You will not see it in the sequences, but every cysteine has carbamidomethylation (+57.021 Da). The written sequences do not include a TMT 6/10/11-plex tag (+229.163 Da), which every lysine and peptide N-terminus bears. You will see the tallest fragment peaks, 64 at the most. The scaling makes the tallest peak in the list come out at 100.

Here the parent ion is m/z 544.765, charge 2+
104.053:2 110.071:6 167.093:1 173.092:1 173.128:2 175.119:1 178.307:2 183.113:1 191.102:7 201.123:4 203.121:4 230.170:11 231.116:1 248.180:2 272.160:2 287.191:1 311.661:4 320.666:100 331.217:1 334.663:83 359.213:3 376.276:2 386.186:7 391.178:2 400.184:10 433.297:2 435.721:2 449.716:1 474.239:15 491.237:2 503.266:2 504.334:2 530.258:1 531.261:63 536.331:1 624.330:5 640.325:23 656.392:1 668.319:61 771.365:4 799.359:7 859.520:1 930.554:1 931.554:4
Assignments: 191.10 is y2 +TA | 359.21 is b1 +E | 474.24 is b2 +D | 531.26 is b3 +G | 668.32 is b4 +H | 334.66 is b4(2+) | 799.36 is b5 +M | 400.18 is b5(2+) | 449.72 is b6(2+) +V | 173.09 is y2-18 | 272.16 is y3-18 | 391.18 is b5-18(2+) | 491.24 is b7-18(2+) | 331.22 is a1 | 503.27 is a3 | 640.33 is a4 | 771.37 is a5 | 173.13 is internal-VT-28 | 183.11 is internal-VT-18 | 201.12 is internal-VT | 203.12 is internal-MV-28 | 231.12 is internal-MV | 104.05 is Imm-M | 110.07 is Imm-H | 230.17 is intact tag
Candidate peptides:
#1 EDGHMVTA [98%]
PTMs: only the fixed ones; Chemical formula: C42[13C]4H74N11[15N]O16S; Bonds covered: 6 of 7; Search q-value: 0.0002; From protein: Mitochondrial amidoxime reducing component 2 (Mtarc2, Q922Q1); Cleavage: one end was not made by the enzyme; Order not shown by the fragments: T7-A8

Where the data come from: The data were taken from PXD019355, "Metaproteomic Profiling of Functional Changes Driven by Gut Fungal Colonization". The material is from Mus musculus. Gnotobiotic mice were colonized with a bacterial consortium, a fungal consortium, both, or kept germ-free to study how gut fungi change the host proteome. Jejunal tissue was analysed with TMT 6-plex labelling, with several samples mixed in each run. Sample details: material: jejunal tissue. Cleavage enzyme: trypsin. Mass spectrometer Orbitrap Fusion Lumos, fragmentation HCD.